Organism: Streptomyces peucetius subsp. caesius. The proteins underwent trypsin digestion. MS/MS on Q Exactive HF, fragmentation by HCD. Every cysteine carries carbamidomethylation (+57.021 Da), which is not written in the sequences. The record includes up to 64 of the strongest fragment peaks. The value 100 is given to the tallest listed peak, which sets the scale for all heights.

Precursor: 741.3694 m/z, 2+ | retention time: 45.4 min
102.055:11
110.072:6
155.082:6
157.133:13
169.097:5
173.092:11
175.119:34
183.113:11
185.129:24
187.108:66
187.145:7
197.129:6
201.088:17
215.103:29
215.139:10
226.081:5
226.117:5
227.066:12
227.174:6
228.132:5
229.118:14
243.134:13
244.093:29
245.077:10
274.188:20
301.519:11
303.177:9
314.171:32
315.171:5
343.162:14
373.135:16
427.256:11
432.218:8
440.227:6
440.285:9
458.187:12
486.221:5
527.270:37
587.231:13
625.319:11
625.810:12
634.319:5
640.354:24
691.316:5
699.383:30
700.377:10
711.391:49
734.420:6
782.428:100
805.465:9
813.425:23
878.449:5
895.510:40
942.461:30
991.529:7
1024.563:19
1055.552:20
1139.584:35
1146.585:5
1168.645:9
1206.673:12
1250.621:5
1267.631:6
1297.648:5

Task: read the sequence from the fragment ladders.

With a charge of 2+, the precursor at m/z 741.3694 amounts to 1480.724 Da as a neutral molecule.

y-ion series, C-terminus onward, starting at 19.018 (water plus a proton):
y1 175.119: +156.101 = R
y2 303.177: +128.058 = Q
y4 527.270: +224.093 = possibly H + S
y5 640.354: +113.084 = L/I
y6 711.391: +71.037 = A
y7 782.428: +71.037 = A
y8 895.510: +113.082 = L/I
y9 1024.563: +129.053 = E
y10 1139.584: +115.021 = D
y11 1267.631: +128.047 = Q
How far from the last y ion to MH+? 214.10 = possibly D + V

b ions: N-terminus first, starting mass one proton (1.007):
b2 215.103: +214.096 = possibly D + V
b3 343.162: +128.059 = Q
b4 458.187: +115.025 = D
b5 587.231: +129.044 = E

From these steps alone: <214.096>QDELAAL<224.093>QR. L = Leu or Ile.

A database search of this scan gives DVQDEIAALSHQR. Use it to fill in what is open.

DV weighs 214.095, for the gap of 214.096.
SH weighs 224.091, for the gap of 224.093.
Calculated mass 1480.727 Da; observed 1480.724 Da.

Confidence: 0.90
Ions assigned: 102.055 is E immonium | 110.072 is H immonium | 157.133 is int. IA-CO | 175.119 is y1+ | 185.129 is int. IA | 187.108 is a2+ | 215.103 is b2+ | 215.139 is int. EI-CO | 227.066 is int. DE-H2O | 228.132 is int. VQ | 243.134 is int. EI | 244.093 is int. QD | 245.077 is int. DE | 303.177 is y2+ | 314.171 is int. EIA | 315.171 is a3+ | 343.162 is b3+ | 373.135 is int. QDE | 458.187 is b4+ | 486.221 is int. QDEI | 527.270 is y4+ | 587.231 is b5+ | 625.319 is y11-H2O++ | 625.810 is y11-NH3++ | 634.319 is y11++ | 640.354 is y5+ | 711.391 is y6+ | 782.428 is y7+ | 895.510 is y8+ | 1024.563 is y9+ | 1139.584 is y10+ | 1250.621 is y11-NH3+ | 1267.631 is y11+